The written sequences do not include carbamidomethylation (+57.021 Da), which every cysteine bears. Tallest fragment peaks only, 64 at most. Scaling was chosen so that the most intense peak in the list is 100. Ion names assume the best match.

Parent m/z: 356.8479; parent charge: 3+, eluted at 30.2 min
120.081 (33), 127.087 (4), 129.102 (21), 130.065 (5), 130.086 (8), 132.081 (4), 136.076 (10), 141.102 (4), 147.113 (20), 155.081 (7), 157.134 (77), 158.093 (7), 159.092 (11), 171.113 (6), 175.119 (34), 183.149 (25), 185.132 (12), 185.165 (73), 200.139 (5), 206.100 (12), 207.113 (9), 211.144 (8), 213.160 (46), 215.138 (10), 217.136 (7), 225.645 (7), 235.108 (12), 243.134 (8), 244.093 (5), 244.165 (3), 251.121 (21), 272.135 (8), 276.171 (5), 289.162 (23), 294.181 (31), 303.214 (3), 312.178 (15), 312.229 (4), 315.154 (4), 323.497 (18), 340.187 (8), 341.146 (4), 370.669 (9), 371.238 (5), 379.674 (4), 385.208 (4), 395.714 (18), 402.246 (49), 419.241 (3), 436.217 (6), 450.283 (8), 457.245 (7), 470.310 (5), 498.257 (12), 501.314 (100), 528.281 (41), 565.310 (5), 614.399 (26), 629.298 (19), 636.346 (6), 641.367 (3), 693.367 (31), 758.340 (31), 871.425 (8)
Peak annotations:
mz,ion
120.081,immonium F
158.093,y(1)-NH3
175.119,y(1)
225.645,y(3)²⁺
251.121,a(2)
303.214,y(2)
395.714,y(7)²⁺
450.283,y(3)
565.310,y(4)
636.346,y(5)
693.367,y(6)
Best match: MFPGADFKR - confident, 99%
Modified residues: none
Molecular formula: C49H73N13O12S
Calculated monoisotopic mass: 1067.5222 Da
Bonds covered: 7 of 8
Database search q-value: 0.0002
Neutral mass: 1067.522 Da
Order taken from the database: M1-F2

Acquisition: The sample: organism: Metallosphaera javensis and Candidatus Micrarchaeota ARM-1; material: whole cells; treatment: co-culture with symbiont ARM-1. The digestion used trypsin. The instrument in this experiment was Orbitrap Exploris 480; ions were fragmented by HCD.